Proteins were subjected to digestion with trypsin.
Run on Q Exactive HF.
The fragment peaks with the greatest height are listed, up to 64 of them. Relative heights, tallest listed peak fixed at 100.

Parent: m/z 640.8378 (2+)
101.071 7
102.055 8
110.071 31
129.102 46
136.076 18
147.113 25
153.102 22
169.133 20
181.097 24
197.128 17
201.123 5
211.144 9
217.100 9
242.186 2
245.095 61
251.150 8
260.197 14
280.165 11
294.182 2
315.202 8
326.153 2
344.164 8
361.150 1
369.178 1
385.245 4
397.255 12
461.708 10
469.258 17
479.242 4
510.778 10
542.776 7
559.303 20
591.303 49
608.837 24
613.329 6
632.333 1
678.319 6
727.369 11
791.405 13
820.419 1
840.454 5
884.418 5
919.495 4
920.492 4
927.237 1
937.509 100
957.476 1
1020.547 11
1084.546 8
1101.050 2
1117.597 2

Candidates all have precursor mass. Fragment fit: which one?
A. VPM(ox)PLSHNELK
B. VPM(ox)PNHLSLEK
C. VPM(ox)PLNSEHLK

VPM(ox)PLNSEHLK, choice C.

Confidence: 0.99
Peak labels: 102.06 -> Imm-E, 110.07 -> Imm-H, 129.10 -> y1-H2O, 147.11 -> y1, 169.13 -> a2, 197.13 -> b2, 211.14 -> int. PL, 217.10 -> int. PM(ox)-CO, 242.19 -> y2-H2O, 245.10 -> int. PM(ox), 251.15 -> int. HL, 260.20 -> y2, 280.17 -> b3-CH4SO, 326.15 -> b3-H2O, 344.16 -> b3, 397.26 -> y3, 469.26 -> y8++, 510.78 -> y9-CH4SO++, 542.78 -> y9++, 559.30 -> y10-CH4SO++, 591.30 -> y10++, 608.84 -> prec-CH4SO++, 613.33 -> y5, 678.32 -> int. PLNSEH, 727.37 -> y6, 820.42 -> b8-CH4SO, 840.45 -> y7, 884.42 -> b8, 919.50 -> y8-H2O, 920.49 -> y8-NH3, 937.51 -> y8, 957.48 -> b9-CH4SO, 1020.55 -> y9-CH4SO, 1084.55 -> y9, 1117.60 -> y10-CH4SO